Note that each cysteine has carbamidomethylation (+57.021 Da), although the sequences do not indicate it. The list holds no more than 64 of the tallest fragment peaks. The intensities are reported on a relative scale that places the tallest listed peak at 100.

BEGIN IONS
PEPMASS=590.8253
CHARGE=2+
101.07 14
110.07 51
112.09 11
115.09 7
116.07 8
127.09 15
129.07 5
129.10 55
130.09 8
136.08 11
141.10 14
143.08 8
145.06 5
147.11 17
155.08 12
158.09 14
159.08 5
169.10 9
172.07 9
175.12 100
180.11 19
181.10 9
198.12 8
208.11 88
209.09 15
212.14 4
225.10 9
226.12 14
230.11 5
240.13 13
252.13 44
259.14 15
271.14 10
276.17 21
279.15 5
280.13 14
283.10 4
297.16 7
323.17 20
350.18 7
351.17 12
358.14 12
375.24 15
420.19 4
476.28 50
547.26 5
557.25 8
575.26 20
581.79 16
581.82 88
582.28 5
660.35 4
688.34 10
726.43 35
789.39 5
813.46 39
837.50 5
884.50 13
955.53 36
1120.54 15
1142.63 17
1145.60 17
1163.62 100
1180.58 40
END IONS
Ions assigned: y1 +R = 175.12; y2 +T = 276.17; y3 +V = 375.24; y4 +T = 476.28; y6 +HL = 726.43; y7 +S = 813.46; y8 +A = 884.50; y9 +A = 955.53; b2 +QP = 226.12; b3 +A = 297.16; y1-NH3 = 158.09; y2-NH3 = 259.14; b2-H2O = 208.11; b2-NH3 = 209.09; b3-H2O = 279.15; b3-NH3 = 280.13; b4-H2O = 350.18; b4-NH3 = 351.17; b6-NH3 = 575.26; b7-NH3 = 688.34; b8-NH3 = 789.39; a1 = 101.07; a2 = 198.12; p-H2O^2 = 581.82; AA-CO internal = 115.09; PA-CO internal = 141.10; AA internal = 143.08; AS internal = 159.08; PA internal = 169.10; SH internal = 225.10; AAS internal = 230.11; PAA internal = 240.13; imm. H = 110.07; imm. R-NH3 = 112.09
Rank 1: QPAASHLTVTR (99%)
Theoretical neutral mass: 1179.6360 Da
Mass error: +0.0 ppm
Matched intensity: 61%
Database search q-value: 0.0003
Stretches of unproven order: Q1-P2, H6-L7

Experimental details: Taxon: Mus musculus. Protein digestion was performed with trypsin. Acquisition instrument: Q Exactive HF. Fragment m/z values are singly charged equivalents where a charge could be assigned, and as recorded otherwise.